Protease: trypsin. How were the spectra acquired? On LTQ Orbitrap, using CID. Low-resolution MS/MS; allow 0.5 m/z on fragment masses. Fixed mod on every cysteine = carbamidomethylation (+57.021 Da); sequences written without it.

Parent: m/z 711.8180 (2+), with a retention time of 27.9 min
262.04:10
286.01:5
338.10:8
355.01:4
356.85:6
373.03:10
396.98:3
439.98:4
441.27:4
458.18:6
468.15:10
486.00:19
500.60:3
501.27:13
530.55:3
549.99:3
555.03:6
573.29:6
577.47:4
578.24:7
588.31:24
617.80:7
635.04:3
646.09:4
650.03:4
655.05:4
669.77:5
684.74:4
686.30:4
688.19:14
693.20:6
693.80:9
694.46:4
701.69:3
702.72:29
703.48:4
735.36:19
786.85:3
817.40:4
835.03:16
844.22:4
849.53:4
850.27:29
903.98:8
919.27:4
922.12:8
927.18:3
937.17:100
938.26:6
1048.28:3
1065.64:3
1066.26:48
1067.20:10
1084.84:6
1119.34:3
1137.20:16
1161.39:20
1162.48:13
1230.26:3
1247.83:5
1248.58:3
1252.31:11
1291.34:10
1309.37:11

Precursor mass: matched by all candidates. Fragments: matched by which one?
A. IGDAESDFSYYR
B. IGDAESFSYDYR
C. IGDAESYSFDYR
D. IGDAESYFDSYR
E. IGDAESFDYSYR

Answer: A (IGDAESDFSYYR).

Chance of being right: 99%
Peak annotations:
b3	286.01
y2	338.10
b4	356.85
a5	458.18
b5-H2O	468.15
b5	486.00
y3	501.27
b6-H2O	555.03
y4	588.31
b7	688.19
prec-H2O(2+)	702.72
y5	735.36
b8	835.03
y6	850.27
y7-H2O	919.27
b9	922.12
y7	937.17
y7 M+1	938.26
y8-H2O	1048.28
y8	1066.26
y9-H2O	1119.34
y9	1137.20
b11-H2O	1230.26
y10	1252.31
y11-H2O	1291.34
y11	1309.37